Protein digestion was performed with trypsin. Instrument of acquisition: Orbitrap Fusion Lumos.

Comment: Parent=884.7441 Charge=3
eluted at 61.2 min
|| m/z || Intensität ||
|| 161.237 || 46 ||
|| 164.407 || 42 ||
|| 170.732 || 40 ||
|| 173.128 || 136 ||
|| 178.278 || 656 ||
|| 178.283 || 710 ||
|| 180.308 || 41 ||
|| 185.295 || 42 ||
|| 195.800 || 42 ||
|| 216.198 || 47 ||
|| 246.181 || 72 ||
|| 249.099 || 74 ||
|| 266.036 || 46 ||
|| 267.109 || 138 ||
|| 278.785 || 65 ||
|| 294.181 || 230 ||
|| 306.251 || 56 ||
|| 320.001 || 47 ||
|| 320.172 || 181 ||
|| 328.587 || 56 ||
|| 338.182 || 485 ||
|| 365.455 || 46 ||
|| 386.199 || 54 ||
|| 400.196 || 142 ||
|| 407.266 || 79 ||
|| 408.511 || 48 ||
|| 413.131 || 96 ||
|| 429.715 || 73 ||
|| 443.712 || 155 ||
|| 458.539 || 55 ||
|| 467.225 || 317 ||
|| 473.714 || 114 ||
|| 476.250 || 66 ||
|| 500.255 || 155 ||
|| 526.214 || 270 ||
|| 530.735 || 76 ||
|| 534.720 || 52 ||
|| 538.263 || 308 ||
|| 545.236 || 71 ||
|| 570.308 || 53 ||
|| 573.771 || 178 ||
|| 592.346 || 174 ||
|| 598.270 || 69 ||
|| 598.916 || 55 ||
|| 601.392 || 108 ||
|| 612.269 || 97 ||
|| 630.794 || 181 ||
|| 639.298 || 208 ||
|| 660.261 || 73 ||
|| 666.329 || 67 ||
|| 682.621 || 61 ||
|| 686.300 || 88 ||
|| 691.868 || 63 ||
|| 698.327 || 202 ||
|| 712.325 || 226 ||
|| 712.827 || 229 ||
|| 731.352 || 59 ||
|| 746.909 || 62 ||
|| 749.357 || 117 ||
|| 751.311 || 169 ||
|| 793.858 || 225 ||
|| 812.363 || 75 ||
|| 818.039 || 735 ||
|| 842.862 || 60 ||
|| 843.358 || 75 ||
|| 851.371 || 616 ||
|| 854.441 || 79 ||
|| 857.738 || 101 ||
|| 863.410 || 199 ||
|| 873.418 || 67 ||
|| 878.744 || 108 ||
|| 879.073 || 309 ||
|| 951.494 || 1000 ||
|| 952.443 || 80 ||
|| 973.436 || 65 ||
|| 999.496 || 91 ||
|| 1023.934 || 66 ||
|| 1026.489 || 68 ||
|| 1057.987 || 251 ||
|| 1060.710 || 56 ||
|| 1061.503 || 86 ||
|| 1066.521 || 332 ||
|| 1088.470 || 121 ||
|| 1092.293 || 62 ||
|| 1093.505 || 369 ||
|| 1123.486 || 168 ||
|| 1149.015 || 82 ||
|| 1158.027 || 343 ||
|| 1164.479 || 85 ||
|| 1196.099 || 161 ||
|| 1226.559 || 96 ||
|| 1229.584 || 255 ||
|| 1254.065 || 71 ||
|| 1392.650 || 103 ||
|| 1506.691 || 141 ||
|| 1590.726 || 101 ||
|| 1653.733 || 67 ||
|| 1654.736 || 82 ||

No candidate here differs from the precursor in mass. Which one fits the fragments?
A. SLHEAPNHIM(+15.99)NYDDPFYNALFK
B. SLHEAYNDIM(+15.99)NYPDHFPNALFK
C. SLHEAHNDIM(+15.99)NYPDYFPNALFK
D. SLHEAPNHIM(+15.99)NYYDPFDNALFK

It is D, SLHEAPNHIM(+15.99)NYYDPFDNALFK. Matched fragment ions of the b and y series: 23 for A, 11 for B, 11 for C and 30 for D.

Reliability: confident, 99%
Explained peaks:
mz,ion
951.494,y8+
818.039,y20+++
851.371,b14++
338.182,b3+
1093.505,y18++
1158.027,y19++
1066.521,y9+
467.225,b4+
879.073,prec-NH3+++
538.263,b5+
1229.584,y10+
1057.987,y17++
294.181,y2+
712.827,b12++ isotope
712.325,b12++
793.858,b13++
863.410,prec-CH4SO+++
320.172,b3-H2O+
630.794,b11++
573.771,b10++
592.346,y5+
1123.486,b19++
443.712,b8++
500.255,b9++
1506.691,y12+
267.109,internal HE
173.128,a2+
749.357,b7+
878.744,prec-H2O+++
1392.650,y11+
1226.559,y20++
999.496,b9+
1061.503,y18-CH4SO++
1149.015,y19-H2O++
1654.736,y13+ isotope
952.443,y15++
407.266,y3+
854.441,y7+
843.358,b14-NH3++ isotope
249.099,internal HE-H2O
545.236,internal PFDNA
1653.733,y13+
476.250,y8++
973.436,b16++
842.862,b14-NH3++
731.352,b7-H2O+